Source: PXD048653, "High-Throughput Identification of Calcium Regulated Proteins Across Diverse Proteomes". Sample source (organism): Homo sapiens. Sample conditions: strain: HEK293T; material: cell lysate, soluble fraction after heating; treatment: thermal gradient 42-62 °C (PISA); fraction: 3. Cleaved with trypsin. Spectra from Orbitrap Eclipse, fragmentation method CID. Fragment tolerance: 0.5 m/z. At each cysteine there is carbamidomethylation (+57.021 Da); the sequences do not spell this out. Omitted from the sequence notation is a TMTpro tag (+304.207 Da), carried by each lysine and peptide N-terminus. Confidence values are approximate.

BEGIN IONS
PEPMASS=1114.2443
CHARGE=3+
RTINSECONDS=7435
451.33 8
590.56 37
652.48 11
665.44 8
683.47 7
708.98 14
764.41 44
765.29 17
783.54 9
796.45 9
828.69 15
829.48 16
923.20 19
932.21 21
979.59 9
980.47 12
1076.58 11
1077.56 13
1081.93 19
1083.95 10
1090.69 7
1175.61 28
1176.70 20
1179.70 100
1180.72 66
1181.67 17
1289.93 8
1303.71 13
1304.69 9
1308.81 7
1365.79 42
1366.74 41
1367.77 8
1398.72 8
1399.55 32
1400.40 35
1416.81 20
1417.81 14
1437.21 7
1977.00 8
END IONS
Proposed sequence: AQMEPGSAVGALCAQSIGEPGTQMTLK
Probability: 90%
Formula: C129[13C]14H240N34[15N]4O46S3; Monoisotopic mass: 3339.7122 Da; Precursor error: -0.3 ppm; Share of listed intensity explained: 78%; Bond coverage: 13 of 26; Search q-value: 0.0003; Neutral mass: 3339.711 Da
Matched peaks:
- y1, 451.33
- y8++, 590.56
- b11++, 652.48
- y3, 665.44
- y10++, 683.47
- b12++, 708.98
- b4, 764.41
- b4 iso1, 765.29
- y12++, 783.54
- y4, 796.45
- b16-H2O++, 923.20
- b16++, 932.21
- b17-H2O++, 979.59
- b8, 1076.58
- b19++, 1081.93
- y18++, 1083.95
- b9, 1175.61
- b9 iso1, 1176.70
- y8, 1179.70
- y8 iso1, 1180.72
- b11, 1303.71
- b11 iso1, 1304.69
- y9, 1308.81
- y10, 1365.79
- y10 iso1, 1366.74
- b12-H2O, 1398.72
- b12, 1416.81
- b12 iso1, 1417.81